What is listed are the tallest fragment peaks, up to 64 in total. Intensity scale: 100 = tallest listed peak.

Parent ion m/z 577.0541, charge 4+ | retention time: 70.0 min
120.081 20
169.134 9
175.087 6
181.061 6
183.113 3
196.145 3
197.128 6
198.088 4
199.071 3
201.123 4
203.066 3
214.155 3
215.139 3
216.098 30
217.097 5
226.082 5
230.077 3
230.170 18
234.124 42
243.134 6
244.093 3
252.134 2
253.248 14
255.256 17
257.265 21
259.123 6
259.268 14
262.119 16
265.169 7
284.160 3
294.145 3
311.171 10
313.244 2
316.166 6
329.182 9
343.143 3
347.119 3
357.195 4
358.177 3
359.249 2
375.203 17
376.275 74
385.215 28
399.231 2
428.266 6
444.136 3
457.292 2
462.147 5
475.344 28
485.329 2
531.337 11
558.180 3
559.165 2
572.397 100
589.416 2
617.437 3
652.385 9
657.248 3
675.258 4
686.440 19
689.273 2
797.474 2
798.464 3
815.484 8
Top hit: NFLSGSDDNVISQIENPVK[+229.1629] - high
Mods: a TMT 6/10/11-plex tag on K19
Molecular formula: C97[13C]4H162N25[15N]O35
Calculated monoisotopic mass: 2304.1800 Da
Precursor mass error: +3.1 ppm
Share of listed intensity explained: 68%
Backbone bonds with an ion: 7 of 18
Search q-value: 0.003
Neutral mass: 2304.187 Da
Ion assignments: 376.275: y1 | 475.344: y2 | 572.397: y3 | 686.440: y4 | 815.484: y5 | 262.119: b2 | 375.203: b3 | 359.249: y1-NH3 | 797.474: y5-H2O | 798.464: y5-NH3 | 357.195: b3-H2O | 358.177: b3-NH3 | 234.124: a2 | 169.134: int. PV-CO | 183.113: int. LS-H2O | 197.128: int. PV | 198.088: int. SQ-H2O | 201.123: int. LS | 203.066: int. SD | 215.139: int. IE-CO | 216.098: int. SQ | 226.082: int. EN-H2O | 230.077: int. DN | 243.134: int. IE | 244.093: int. EN | 311.171: int. NPV | 329.182: int. ISQ | 347.119: int. SGSD | 120.081: imm(F) | 230.170: whole tag

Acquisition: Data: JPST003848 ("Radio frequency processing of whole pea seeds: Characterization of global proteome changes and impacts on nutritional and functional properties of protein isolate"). Sample: Lathyrus oleraceus subsp. oleraceus. Recorded for this sample: material: seed protein isolate. Proteins were proteolysed with trypsin. The peptides were measured on Q Exactive.